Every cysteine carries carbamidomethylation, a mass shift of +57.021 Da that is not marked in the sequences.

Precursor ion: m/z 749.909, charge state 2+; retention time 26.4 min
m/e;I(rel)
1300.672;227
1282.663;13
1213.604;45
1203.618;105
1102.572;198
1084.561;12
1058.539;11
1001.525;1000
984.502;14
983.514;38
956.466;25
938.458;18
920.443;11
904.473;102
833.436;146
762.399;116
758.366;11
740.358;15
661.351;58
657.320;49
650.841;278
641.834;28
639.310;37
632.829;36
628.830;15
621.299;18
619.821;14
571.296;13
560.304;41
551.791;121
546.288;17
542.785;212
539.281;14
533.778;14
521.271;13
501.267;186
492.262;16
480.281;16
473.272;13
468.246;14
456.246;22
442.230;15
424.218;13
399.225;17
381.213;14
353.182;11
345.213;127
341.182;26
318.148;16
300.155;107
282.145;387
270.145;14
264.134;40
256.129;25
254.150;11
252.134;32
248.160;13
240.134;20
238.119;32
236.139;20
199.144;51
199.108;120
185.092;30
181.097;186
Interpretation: VVPTTPAATTSQPTK 99%
Mods: none; Calculated mass: 1497.8039 Da; Backbone bonds with an ion: 12 of 14; Observed mass: 1497.803 Da; Order not shown by the fragments: T14-K15
Assignments:
mz,ion
181.097,int. PT-H2O
199.108,int. PT
199.144,b2
240.134,int. PAA
248.160,y2
252.134,int. TPA-H2O
270.145,int. TPA
282.145,int. PTT-H2O
300.155,int. PTT
341.182,int. TPAA
345.213,y3
399.225,int. VPTT
442.230,int. PAATT
456.246,y4-NH3
468.246,int. PTTPA
473.272,y4
480.281,b5-H2O
492.262,y10-H2O++
501.267,y10++
539.281,int. PTTPAA
542.785,y11-H2O++
551.791,y11++
560.304,y5
641.834,y13-H2O++
650.841,y13++
661.351,y6
762.399,y7
833.436,y8
904.473,y9
983.514,y10-H2O
984.502,y10-NH3
1001.525,y10
1084.561,y11-H2O
1102.572,y11
1203.618,y12
1282.663,y13-H2O
1300.672,y13

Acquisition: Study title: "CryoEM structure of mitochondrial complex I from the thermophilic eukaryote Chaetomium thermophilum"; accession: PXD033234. Sample organism: Thermochaetoides thermophila. Recorded for this sample: material: purified mitochondrial complex I. The protein sample was treated with trypsin for digestion. Fragmentation was carried out by HCD, with Orbitrap Fusion Lumos as the instrument.